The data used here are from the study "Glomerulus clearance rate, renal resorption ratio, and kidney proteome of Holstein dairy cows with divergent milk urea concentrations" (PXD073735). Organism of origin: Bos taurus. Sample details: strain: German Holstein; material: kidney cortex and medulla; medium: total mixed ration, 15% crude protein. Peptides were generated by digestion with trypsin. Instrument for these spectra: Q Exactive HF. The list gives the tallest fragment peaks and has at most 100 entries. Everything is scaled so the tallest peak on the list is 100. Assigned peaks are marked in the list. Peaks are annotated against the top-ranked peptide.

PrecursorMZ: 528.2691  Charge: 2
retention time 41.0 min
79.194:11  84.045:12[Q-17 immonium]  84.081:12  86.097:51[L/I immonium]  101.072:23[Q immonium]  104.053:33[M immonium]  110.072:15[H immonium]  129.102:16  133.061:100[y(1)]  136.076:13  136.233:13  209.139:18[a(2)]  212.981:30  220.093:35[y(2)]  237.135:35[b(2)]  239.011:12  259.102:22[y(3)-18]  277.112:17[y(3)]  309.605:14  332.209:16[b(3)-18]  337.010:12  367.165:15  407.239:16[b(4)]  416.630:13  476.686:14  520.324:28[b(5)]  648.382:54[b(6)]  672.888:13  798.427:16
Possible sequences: {"HVIGLQMGSN": "99%"}
Calculated mass: 1054.5230 Da
Precursor error: +0.6 ppm
Explained intensity: 70%
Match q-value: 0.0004
Precursor neutral mass: 1054.524 Da